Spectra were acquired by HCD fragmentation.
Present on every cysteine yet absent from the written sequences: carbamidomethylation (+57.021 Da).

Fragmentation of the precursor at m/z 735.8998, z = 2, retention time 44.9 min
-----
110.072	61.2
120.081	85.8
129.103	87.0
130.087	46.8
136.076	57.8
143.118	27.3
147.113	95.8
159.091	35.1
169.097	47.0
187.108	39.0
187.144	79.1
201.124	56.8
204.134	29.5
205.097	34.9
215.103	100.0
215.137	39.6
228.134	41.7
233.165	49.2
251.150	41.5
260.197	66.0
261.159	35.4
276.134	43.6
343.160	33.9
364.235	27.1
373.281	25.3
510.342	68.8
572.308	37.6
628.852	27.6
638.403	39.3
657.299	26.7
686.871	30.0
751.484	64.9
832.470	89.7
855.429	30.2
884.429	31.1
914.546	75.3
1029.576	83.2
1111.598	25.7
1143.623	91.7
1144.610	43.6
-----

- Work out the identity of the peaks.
  147.113 [y1], 260.197 [y2], 373.281 [y3], 510.342 [y4], 638.403 [y5], 751.484 [y6], 914.546 [y7], 1029.576 [y8], 1143.623 [y9], 572.308 [y9(2+)], 628.852 [y10(2+)], 215.103 [b2], 129.103 [y1-18], 130.087 [y1-17], 187.108 [a2], 228.134 [internal LN], 251.150 [internal HI], 343.160 [internal DLN], 364.235 [internal HIL], 110.072 [imm(H)], 136.076 [imm(Y)]

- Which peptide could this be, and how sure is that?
  VDLNDYLQHILK
Certainty: 0.99